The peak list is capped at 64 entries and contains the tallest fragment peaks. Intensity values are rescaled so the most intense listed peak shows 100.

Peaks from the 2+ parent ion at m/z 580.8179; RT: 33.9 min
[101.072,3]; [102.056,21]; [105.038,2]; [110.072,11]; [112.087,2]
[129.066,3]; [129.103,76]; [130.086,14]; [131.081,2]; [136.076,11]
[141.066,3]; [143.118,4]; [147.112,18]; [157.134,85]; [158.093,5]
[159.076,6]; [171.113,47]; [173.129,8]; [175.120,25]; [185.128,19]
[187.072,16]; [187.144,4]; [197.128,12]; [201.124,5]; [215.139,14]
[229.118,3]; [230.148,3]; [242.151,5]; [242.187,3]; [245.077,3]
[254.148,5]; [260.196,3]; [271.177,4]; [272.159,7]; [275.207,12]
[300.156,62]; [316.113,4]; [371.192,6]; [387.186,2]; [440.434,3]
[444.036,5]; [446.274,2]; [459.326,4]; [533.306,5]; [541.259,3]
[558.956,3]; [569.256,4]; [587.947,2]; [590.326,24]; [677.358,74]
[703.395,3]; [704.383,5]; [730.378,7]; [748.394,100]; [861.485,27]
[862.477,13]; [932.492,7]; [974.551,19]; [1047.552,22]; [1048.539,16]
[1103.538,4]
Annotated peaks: y1 175.12; y4 446.27; y5 533.31; y6 590.33; y7 677.36; y8 748.39; y9 861.49; y11 1047.55; b2 171.11; b3 300.16; y1-17 158.09; y2-17 271.18; y8-18 730.38; a2 143.12; a3 272.16; AS-28 internal 131.08; AS-18 internal 141.07; IA-28 internal 157.13; AS internal 159.08; IA internal 185.13; GE internal 187.07; TI-28 internal 187.14; TI-18 internal 197.13; TI internal 215.14; GEIA internal 371.19; immonium E 102.06; immonium R-17 112.09
Leading candidate: IGEIASGSGTIR (prob. 99%)
Modifications: none | Monoisotopic mass: 1159.6197 Da | Precursor error: +1.3 ppm | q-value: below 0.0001 | Residues whose order the peaks leave open: G9-I11

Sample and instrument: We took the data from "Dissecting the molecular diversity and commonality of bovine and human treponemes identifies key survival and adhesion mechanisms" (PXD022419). The proteins had been digested by trypsin. Recorded on Q Exactive.